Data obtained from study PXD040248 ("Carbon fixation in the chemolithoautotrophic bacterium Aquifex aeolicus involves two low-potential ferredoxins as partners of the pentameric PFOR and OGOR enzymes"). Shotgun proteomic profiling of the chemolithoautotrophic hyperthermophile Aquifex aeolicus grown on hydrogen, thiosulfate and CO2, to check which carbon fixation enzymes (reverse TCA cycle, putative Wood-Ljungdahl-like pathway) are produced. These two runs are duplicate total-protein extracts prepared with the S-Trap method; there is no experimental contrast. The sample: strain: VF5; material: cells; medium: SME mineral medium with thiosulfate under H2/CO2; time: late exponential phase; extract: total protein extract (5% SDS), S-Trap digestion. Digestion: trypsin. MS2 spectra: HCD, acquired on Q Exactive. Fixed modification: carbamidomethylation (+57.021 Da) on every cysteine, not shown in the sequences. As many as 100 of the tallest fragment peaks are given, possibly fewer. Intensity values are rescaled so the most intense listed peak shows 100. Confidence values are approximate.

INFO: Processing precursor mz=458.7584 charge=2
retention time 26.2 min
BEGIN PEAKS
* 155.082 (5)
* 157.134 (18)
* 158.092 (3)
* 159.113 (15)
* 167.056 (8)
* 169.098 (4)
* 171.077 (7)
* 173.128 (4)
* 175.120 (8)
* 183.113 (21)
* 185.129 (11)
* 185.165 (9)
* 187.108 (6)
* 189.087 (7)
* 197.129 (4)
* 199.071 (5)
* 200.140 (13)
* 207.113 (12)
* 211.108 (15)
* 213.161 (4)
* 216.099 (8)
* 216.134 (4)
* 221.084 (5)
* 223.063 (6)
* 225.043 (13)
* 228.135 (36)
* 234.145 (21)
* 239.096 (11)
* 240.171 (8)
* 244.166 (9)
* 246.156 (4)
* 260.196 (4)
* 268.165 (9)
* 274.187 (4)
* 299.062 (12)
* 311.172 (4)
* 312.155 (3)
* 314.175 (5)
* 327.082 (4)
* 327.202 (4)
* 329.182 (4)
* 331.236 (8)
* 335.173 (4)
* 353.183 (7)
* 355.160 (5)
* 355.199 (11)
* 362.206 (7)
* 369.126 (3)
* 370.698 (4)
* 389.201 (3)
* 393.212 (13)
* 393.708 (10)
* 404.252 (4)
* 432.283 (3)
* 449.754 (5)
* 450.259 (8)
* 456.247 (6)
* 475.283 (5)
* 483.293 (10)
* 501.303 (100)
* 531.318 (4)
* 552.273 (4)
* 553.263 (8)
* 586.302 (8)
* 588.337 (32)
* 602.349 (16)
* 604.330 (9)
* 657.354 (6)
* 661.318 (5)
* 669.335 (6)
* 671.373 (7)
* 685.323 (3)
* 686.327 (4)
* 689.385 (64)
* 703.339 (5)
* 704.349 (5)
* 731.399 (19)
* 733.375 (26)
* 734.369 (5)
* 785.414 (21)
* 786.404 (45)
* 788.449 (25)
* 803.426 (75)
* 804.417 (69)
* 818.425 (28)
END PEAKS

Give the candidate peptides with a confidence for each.
INTSPGISK (prob. 99%)

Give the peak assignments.
PG internal: 155.082
TS-H2O internal: 171.077
TS internal: 189.087
a2+: 200.140
b2-NH3+: 211.108
NT internal: 216.099
y2-H2O+: 216.134
b2+: 228.135
y2+: 234.145
PGI internal: 268.165
b3-H2O+: 311.172
b3-NH3+: 312.155
b3+: 329.182
SPGI internal: 355.199
y8-H2O++: 393.212
y8-NH3++: 393.708
y4+: 404.252
p-H2O++: 449.754
y5-H2O+: 483.293
y5+: 501.303
b6-H2O+: 552.273
b6-NH3+: 553.263
y6+: 588.337
y7-H2O+: 671.373
y7+: 689.385
y8-H2O+: 785.414
y8-NH3+: 786.404
y8+: 803.426
Further peaks fit a co-eluting peptide: KGLADTALK/2 at m/z 458.78, with y2+ 260.196, y3+ 331.236, y4+ 432.283, b7+ 657.354, y8+ 788.449